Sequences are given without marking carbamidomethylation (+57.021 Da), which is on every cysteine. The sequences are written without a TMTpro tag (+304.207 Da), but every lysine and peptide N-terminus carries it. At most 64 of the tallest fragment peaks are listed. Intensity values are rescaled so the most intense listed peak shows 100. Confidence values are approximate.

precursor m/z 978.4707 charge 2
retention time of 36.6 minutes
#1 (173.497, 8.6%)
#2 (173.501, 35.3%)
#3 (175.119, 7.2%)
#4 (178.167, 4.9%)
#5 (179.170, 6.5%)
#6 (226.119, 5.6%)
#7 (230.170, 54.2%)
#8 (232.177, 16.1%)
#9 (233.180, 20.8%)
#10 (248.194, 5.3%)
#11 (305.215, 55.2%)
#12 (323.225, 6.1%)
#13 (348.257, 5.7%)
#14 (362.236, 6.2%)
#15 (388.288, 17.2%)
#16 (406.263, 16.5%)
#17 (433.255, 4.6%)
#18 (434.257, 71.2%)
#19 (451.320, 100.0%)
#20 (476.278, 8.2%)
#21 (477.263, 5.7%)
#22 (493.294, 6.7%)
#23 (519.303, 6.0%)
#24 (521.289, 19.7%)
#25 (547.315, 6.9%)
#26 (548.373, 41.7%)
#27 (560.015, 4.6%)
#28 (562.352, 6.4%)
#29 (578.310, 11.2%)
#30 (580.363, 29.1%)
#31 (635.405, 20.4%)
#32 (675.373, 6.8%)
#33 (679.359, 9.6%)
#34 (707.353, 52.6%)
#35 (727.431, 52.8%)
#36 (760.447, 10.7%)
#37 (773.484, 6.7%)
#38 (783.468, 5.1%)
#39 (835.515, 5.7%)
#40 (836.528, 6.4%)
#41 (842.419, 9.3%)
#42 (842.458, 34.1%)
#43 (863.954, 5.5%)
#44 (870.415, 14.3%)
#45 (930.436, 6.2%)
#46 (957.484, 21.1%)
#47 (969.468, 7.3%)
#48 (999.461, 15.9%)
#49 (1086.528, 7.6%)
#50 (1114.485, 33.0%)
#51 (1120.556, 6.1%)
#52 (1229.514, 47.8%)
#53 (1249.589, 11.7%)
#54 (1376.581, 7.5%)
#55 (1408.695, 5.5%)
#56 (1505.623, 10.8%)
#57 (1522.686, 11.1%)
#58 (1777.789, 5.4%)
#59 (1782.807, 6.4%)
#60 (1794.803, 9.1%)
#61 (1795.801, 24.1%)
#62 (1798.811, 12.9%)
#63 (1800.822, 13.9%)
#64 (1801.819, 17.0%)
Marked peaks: 305.215 is whole tag | 406.263 is a1 | 434.257 is b1 | 451.320 is y1 | 493.294 is a2 | 521.289 is b2 | 562.352 is y2-H2O | 578.310 is b3 | 580.363 is y2 | 679.359 is a4 | 707.353 is b4 | 727.431 is y3 | 842.419 is a5 | 842.458 is y4 | 870.415 is b5 | 957.484 is y5 | 969.468 is precursor-H2O(2+) | 999.461 is b6 | 1086.528 is y6 | 1114.485 is b7 | 1229.514 is b8 | 1249.589 is y7 | 1376.581 is b9 | 1505.623 is b10 | 1522.686 is y10
Call: ESGEYEDDFEK (prob. 0.99)
Modifications: only the fixed ones; Elemental formula: C73[13C]14H128N14[15N]4O32; Monoisotopic mass: 1954.9293 Da; Precursor mass error: -1.3 ppm; Matched intensity: 59%; Cleavages seen: 10 of 10; Protein match: Coiled-coil domain-containing protein 181 (Ccdc181, Q6AYN9); Location: 11-21

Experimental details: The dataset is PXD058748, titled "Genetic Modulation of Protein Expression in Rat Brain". The sample under study is from Rattus norvegicus. The proteins were cleaved with trypsin. Which instrument and fragmentation? Orbitrap Fusion and HCD.